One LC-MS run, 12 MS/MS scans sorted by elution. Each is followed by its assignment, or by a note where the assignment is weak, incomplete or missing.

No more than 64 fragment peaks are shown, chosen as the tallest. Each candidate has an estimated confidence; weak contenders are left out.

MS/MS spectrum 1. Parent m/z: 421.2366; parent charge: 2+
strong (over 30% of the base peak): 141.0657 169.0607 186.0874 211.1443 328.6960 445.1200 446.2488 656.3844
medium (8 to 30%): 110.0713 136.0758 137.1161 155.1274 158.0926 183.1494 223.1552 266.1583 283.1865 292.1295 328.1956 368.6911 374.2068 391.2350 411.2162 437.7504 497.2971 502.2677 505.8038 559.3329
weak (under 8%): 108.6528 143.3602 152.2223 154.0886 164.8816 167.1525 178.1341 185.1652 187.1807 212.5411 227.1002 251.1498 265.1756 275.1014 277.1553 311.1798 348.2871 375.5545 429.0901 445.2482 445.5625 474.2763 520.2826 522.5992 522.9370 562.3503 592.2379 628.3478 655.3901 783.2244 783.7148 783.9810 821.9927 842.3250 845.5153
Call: ANPLYQK[+8.0142]
Assignment confidence: 0.99
Lower-ranked matches: nothing close
Molecular formula: C32[13C]6H60N8[15N]2O11
Monoisotopic mass: 840.4585 Da
Residues the ladder does not order: A1-N2
Ion assignments: y5 = 656.3844, y5++ = 328.6960, b2 = 186.0874, b2-NH3 = 169.0607, y3 = 446.2488, int PL = 211.1443, y4 = 559.3329, a2 = 158.0926, int PL-CO = 183.1494, y2-NH3 = 266.1583, int PLYQ = 502.2677, y1-H2O = 137.1161, int PLY = 374.2068, y1 = 155.1274, y2 = 283.1865, int YQ = 292.1295, imm(Y) = 136.0758, y2-H2O = 265.1756, int LY = 277.1553

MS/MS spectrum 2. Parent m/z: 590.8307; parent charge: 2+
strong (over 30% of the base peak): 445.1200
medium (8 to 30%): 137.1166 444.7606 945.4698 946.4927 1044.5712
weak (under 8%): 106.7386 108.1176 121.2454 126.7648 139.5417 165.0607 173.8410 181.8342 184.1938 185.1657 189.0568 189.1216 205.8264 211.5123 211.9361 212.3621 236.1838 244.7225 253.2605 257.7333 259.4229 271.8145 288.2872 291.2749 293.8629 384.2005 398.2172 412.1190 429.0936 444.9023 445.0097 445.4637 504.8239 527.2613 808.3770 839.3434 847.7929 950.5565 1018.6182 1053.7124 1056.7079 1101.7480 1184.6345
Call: K[+8.0142]VYAAIEAGDK[+8.0142]
Assignment confidence: 0.35
Lower-ranked matches: nothing close
Ion assignments: y1-H2O = 137.1166, y9 = 945.4698, y5 = 527.2613, b2 = 236.1838, y4 = 398.2172

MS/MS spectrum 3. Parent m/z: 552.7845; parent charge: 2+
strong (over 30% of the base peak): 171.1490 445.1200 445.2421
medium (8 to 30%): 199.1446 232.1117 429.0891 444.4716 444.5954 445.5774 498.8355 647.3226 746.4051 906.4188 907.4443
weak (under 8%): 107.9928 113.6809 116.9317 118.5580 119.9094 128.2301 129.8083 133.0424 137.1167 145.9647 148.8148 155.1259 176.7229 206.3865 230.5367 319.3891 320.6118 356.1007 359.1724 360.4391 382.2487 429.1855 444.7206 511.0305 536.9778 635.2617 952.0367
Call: VVC[+57.0215]VGSNYAK[+8.0142]
Assignment confidence: 0.60
Lower-ranked matches: nothing close
Ion assignments: a2 = 171.1490, y8 = 906.4188, b2 = 199.1446, y6 = 647.3226, y7 = 746.4051, b3 = 359.1724, y1-H2O = 137.1167, imm(C(cam)) = 133.0424, y1 = 155.1259

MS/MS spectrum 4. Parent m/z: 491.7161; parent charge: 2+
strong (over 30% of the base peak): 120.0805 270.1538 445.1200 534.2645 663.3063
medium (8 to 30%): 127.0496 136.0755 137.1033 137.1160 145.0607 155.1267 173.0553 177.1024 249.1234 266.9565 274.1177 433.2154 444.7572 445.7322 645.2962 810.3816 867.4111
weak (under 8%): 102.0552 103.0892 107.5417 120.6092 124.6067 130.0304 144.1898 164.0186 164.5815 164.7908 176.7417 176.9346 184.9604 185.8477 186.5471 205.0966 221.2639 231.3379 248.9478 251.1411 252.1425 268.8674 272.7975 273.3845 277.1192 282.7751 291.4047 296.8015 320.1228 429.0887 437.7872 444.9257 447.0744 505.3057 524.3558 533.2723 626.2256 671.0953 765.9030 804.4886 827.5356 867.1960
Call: DGFETYDK[+8.0142]
Assignment confidence: 0.99
Lower-ranked matches: nothing close
Molecular formula: C37[13C]6H59N7[15N]2O17
Monoisotopic mass: 981.4171 Da
Residues the ladder does not order: D1-G2
Ion assignments: imm(F) = 120.0805, y5 = 663.3063, y4 = 534.2645, y2 = 270.1538, y5-H2O = 645.2962, y1 = 155.1267, b2 = 173.0553, a2 = 145.0607, int GF-CO = 177.1024, y3 = 433.2154, y6 = 810.3816, imm(Y) = 136.0755, int FE-CO = 249.1234, y1-H2O = 137.1160, int FE = 277.1192, b3 = 320.1228, imm(E) = 102.0552, int GF = 205.0966, y2-H2O = 252.1425

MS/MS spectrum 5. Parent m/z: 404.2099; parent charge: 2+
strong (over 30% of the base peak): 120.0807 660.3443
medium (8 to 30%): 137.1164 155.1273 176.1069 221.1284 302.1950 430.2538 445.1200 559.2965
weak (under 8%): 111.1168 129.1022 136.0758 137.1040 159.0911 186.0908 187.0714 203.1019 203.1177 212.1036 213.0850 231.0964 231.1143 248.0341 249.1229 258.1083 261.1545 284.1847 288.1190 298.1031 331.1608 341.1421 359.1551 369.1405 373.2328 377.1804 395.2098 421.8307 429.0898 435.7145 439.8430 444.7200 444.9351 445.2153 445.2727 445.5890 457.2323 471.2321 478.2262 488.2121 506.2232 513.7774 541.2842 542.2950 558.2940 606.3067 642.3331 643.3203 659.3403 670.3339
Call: FTEGAFK[+8.0142]
Assignment confidence: 0.99
Lower-ranked matches: nothing close
Molecular formula: C32[13C]6H54N6[15N]2O11
Monoisotopic mass: 806.4054 Da
Residues the ladder does not order: none
Ion assignments: imm(F) = 120.0807, y6 = 660.3443, y5 = 559.2965, a2 = 221.1284, y4 = 430.2538, y2 = 302.1950, y1 = 155.1273, y1-H2O = 137.1164, y5-H2O = 541.2842, int EGA = 258.1083, int TEGA = 359.1551, b2 = 249.1229, b2-H2O = 231.1143, int TEG = 288.1190, y3 = 373.2328, y6-H2O = 642.3331, a5 = 478.2262, y2-H2O = 284.1847, int TE-CO = 203.1019, b5 = 506.2232, b5-H2O = 488.2121, int TE = 231.0964, int EG = 187.0714, int TE-H2O = 213.0850, y6-NH3 = 643.3203

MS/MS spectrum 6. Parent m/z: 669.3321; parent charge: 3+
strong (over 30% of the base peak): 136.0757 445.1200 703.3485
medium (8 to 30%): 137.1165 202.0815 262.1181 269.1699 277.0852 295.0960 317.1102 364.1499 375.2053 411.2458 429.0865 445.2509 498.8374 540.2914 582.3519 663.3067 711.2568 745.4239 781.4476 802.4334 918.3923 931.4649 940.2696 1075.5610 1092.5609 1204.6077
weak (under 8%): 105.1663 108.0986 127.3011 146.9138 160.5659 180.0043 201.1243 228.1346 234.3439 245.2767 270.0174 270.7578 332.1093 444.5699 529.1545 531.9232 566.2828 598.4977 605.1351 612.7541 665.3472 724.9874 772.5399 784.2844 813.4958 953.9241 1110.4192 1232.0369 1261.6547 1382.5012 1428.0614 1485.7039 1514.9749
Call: K[+8.0142]FVQAYQSDEVYEAANK[+8.0142]
Assignment confidence: 0.99
Lower-ranked matches: nothing close
Molecular formula: C77[13C]12H132N18[15N]4O30
Monoisotopic mass: 2004.9764 Da
Residues the ladder does not order: K1-A5, Q7-D9, N16-K17
Ion assignments: y6 = 703.3485, imm(Y) = 136.0757, b6 = 745.4239, b5 = 582.3519, y4 = 411.2458, y7 = 802.4334, int YEA = 364.1499, int FVQ = 375.2053, y5 = 540.2914, y2 = 269.1699, y1-H2O = 137.1165, y8 = 931.4649, int SDE = 332.1093

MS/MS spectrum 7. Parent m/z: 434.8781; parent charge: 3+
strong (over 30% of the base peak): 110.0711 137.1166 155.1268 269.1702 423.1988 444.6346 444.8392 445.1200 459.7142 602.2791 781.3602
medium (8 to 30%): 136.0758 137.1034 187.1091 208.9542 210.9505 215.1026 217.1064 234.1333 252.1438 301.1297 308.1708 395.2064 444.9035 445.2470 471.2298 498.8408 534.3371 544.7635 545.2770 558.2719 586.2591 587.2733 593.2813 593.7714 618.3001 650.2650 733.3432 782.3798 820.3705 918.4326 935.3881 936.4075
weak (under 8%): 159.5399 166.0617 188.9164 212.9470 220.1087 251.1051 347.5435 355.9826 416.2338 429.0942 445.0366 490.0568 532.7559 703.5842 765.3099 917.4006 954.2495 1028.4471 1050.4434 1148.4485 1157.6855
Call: VDGLHYFSDNK[+8.0142]
Assignment confidence: 0.99
Lower-ranked matches: nothing close
Molecular formula: C52[13C]6H83N13[15N]2O19
Monoisotopic mass: 1301.6132 Da
Residues the ladder does not order: G3-L4, S8-D9
Ion assignments: y1-H2O = 137.1166, y2 = 269.1702, y10++ = 602.2791, y7++ = 459.7142, imm(H) = 110.0711, int DGLH = 423.1988, y6 = 781.3602, y1 = 155.1268, y5 = 618.3001, y4 = 471.2298, a2 = 187.1091, int GLH = 308.1708, y9++ = 544.7635, y10-NH3++ = 593.7714, imm(Y) = 136.0758, y10-H2O++ = 593.2813, y2-NH3 = 252.1438, b2 = 215.1026

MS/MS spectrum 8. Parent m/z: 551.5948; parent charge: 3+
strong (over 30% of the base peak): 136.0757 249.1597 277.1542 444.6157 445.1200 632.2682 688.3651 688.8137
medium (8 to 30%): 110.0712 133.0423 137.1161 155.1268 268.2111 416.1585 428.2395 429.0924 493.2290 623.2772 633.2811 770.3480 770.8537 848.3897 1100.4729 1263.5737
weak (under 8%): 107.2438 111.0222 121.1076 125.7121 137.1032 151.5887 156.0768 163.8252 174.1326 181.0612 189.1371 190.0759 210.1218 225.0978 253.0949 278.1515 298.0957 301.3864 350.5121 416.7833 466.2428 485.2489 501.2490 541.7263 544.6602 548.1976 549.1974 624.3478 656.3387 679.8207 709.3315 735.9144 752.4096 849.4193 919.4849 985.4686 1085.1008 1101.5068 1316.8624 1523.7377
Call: LYIYDHC[+57.0215]PYC[+57.0215]LK[+8.0142]
Assignment confidence: 0.99
Lower-ranked matches: nothing close
Molecular formula: C70[13C]6H109N15[15N]2O20S2
Monoisotopic mass: 1651.7618 Da
Residues the ladder does not order: P8-Y9
Ion assignments: a2 = 249.1597, imm(Y) = 136.0757, y10++ = 688.8137, y9++ = 632.2682, y5 = 688.3651, b2 = 277.1542, y6 = 848.3897, y7++ = 493.2290, y1 = 155.1268, y11++ isotope = 770.8537, y11++ = 770.3480, y8 = 1100.4729, y3 = 428.2395, imm(H) = 110.0712, imm(C(cam)) = 133.0423, y1-H2O = 137.1161, y2 = 268.2111, y9-H2O++ = 623.2772, int YDH = 416.1585, int HC[+57.0215] = 298.0957, int DH = 253.0949, y8-H2O++ = 541.7263, int DH-CO = 225.0978

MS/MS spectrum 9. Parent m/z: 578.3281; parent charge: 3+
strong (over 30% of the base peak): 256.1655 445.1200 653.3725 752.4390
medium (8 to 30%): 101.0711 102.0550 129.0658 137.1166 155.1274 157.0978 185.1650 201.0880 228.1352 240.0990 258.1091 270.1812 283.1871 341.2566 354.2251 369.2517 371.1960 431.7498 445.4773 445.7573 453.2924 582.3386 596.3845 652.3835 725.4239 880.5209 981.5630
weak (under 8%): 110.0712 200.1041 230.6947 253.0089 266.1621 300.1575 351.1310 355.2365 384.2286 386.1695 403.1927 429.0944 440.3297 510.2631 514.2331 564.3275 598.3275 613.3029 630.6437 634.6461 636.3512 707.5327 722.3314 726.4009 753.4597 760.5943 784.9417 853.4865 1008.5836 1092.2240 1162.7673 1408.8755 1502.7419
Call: VGVIVGAEQQVAEVAQK[+8.0142]
Assignment confidence: 0.99
Lower-ranked matches: nothing close
Molecular formula: C69[13C]6H129N19[15N]2O25
Monoisotopic mass: 1731.9610 Da
Residues the ladder does not order: V1-G2, V5-A7
Ion assignments: y6 = 653.3725, y7 = 752.4390, b3 = 256.1655, b4 = 369.2517, y5 = 582.3386, int EQ = 258.1091, imm(Q) = 101.0711, a4 = 341.2566, y3 = 354.2251, y4 = 453.2924, y1 = 155.1274, imm(E) = 102.0550, b7 = 596.3845, int EQ-H2O = 240.0990, b2 = 157.0978, int GVI = 270.1812, int AE = 201.0880, b8 = 725.4239, int AEVA = 371.1960, y2 = 283.1871, y1-H2O = 137.1166, y8-H2O++ = 431.7498, int QV = 228.1352, int GA = 129.0658, int EQQ = 386.1695, int VAE = 300.1575, int AQ = 200.1041, y5-H2O = 564.3275, b9 = 853.4865, y2-NH3 = 266.1621, y6-NH3 = 636.3512

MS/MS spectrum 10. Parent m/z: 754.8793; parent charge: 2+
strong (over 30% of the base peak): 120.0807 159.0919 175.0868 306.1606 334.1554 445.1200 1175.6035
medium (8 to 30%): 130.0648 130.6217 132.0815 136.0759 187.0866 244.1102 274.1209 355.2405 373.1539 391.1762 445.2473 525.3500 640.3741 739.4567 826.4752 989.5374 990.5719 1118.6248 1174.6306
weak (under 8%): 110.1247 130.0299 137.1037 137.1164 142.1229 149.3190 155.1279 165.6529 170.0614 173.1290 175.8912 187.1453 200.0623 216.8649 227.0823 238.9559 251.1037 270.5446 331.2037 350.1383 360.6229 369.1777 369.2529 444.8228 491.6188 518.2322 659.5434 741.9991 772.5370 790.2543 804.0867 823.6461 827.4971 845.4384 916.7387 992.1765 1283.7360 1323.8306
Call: FWGEYSVDGLTVK[+8.0142]
Assignment confidence: 0.99
Lower-ranked matches: nothing close
Molecular formula: C65[13C]6H101N13[15N]2O21
Monoisotopic mass: 1507.7438 Da
Residues the ladder does not order: F1-W2, S6-V7, G9-L10, T11-V12
Ion assignments: y11 = 1175.6035, a2 = 306.1606, imm(F) = 120.0807, b2 = 334.1554, imm(W) = 159.0919, y9 = 989.5374, y8 = 826.4752, y5 = 525.3500, y3 = 355.2405, y6 = 640.3741, imm(Y) = 136.0759, b3 = 391.1762, int WG = 244.1102, y1 = 155.1279, y1-H2O = 137.1164, int YS = 251.1037

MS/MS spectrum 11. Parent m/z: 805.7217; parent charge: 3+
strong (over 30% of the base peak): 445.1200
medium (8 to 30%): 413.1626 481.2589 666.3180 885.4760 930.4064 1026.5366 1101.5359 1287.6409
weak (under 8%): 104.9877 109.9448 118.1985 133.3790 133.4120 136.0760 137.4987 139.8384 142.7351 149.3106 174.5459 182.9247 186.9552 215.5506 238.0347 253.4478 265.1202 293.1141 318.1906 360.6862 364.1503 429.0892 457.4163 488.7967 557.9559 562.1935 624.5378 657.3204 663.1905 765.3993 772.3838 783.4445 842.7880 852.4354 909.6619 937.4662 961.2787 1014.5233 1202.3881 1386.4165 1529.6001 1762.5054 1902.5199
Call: EYAPAEDPGVVSVSEIYQYYK[+8.0142]
Assignment confidence: 0.90
Lower-ranked matches: nothing close
Molecular formula: C105[13C]6H159N21[15N]2O37
Monoisotopic mass: 2414.1409 Da
Residues the ladder does not order: E1-Y2, P4-V11, S12-V13, S14-E15, Y17-Q18, Y20-K21
Ion assignments: y8 = 1101.5359, y10 = 1287.6409, y6 = 885.4760, y3 = 481.2589, imm(Y) = 136.0760, b2 = 293.1141, a2 = 265.1202, b3 = 364.1503, y2 = 318.1906, y5 = 772.3838

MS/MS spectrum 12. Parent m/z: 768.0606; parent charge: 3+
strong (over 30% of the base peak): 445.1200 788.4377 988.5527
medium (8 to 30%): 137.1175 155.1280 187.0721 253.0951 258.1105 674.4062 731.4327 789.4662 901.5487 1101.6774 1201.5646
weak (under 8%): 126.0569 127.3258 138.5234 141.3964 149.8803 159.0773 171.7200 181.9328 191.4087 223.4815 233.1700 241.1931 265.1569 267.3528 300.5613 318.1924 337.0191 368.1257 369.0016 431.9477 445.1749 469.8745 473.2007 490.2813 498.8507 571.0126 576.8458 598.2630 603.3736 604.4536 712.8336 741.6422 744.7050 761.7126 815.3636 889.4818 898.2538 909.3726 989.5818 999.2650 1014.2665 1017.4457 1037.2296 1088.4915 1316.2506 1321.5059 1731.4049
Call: GEATADAAQSDALLSLGGAITAYK[+8.0142]
Assignment confidence: 0.90
Lower-ranked matches: nothing close
Molecular formula: C92[13C]6H160N24[15N]2O37
Monoisotopic mass: 2301.1580 Da
Residues the ladder does not order: G1-E2, T4-Q9, S10-L13, S15-L16, T21-A22
Ion assignments: y8 = 788.4377, y10 = 988.5527, y7 = 731.4327, b2 = 187.0721, b13 = 1201.5646, b3 = 258.1105, y1 = 155.1280, y6 = 674.4062, y1-H2O = 137.1175, y4 = 490.2813, a2 = 159.0773, b9 = 815.3636, y5 = 603.3736, y2 = 318.1924

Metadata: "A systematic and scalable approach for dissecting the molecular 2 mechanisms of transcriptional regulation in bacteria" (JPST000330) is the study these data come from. Derived from Escherichia coli. The study combines massively parallel reporter assays, DNA affinity chromatography with SILAC mass spectrometry, and information-theoretic modelling to dissect bacterial promoters in Escherichia coli. Promoter DNA regions, such as those of dgoR and purT, are used as baits to identify the transcription factors that bind them, with scrambled DNA as a control. Cleaved with trypsin. Fragmentation by HCD; spectra measured on LTQ Orbitrap Elite.